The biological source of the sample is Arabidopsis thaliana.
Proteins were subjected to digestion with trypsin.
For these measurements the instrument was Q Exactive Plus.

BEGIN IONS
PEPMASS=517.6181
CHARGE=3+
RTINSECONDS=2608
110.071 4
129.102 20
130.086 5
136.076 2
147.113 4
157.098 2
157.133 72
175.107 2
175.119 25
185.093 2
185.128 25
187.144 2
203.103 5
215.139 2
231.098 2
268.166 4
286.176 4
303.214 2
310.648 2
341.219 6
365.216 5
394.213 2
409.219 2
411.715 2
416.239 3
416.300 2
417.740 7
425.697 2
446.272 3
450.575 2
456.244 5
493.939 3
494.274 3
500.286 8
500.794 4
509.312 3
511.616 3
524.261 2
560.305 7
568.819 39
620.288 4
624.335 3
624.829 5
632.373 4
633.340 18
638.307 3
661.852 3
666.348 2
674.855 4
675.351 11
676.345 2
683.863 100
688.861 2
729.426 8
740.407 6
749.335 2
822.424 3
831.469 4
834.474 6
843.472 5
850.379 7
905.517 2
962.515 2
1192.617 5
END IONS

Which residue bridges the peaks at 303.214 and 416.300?
The residue mass of leucine or isoleucine (L/I) is 113.084, which matches the gap of 113.086.

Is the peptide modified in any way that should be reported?
No.

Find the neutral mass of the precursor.
1549.832 Da = 3 × (m/z − 1.00728).

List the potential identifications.
ALTEHRNPDTLKR
Assignment confidence: 0.99

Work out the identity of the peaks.
683.863	y11(2+)
157.133	a2
568.819	y9(2+)
185.128	b2
175.119	y1
633.340	y10(2+)
675.351	y11-NH3(2+)
500.286	y8(2+)
729.426	y6
560.305	y9-NH3(2+)
740.407	y12(2+)
365.216	y6(2+)
203.103	internal TE-CO
456.244	y11(3+)
843.472	y7
110.071	imm H
286.176	b3
674.855	y11-H2O(2+)
632.373	y5
268.166	b3-H2O
494.274	y12(3+) iso1
493.939	y12(3+)
624.335	y10-H2O(2+)
822.424	b7
511.616	prec-H2O(3+)
411.715	b7(2+)
231.098	internal TE
416.300	y3
524.261	internal TEHR
688.861	b12(2+)
187.144	internal LT-CO
303.214	y2
215.139	internal LT